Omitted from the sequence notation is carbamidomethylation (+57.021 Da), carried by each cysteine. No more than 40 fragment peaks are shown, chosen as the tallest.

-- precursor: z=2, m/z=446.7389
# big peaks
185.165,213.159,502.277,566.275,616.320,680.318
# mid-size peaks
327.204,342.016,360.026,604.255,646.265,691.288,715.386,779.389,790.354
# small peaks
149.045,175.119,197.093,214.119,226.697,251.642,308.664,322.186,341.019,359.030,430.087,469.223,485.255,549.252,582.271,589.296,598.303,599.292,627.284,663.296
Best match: LVNPM[Oxidation]FR 0.99
Molecular formula: C40H65N11O10S
Theoretical neutral mass: 891.4637 Da
From protein: Ubiquitin carboxyl-terminal hydrolase 20 (USP20, Q9Y2K6)
Protein positions: 219-225
Neutral mass: 891.463 Da
Residues the ladder does not order: none
Annotated peaks: y(1) at 175.119, a(2) at 185.165, b(2) at 213.159, int. VN at 214.119, y(2) at 322.186, b(3) at 327.204, y(3) at 469.223, y(4)-CH4SO at 502.277, y(4)-NH3 at 549.252, y(4) at 566.275, y(5)-CH4SO at 616.320, y(5)-NH3 at 663.296, y(5) at 680.318, y(6)-CH4SO at 715.386, y(6) at 779.389

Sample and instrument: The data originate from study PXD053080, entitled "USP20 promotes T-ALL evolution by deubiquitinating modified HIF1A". This one is from Homo sapiens. Conditions of this sample: material: cell lysate immunoprecipitate; genotype: USP20-Flag overexpression; treatment: anti-Flag (USP20-Flag) pull-down. Digestion protease: trypsin. MS used: Orbitrap Exploris 480. The software merged each recognised isotope cluster into one peak at charge 1.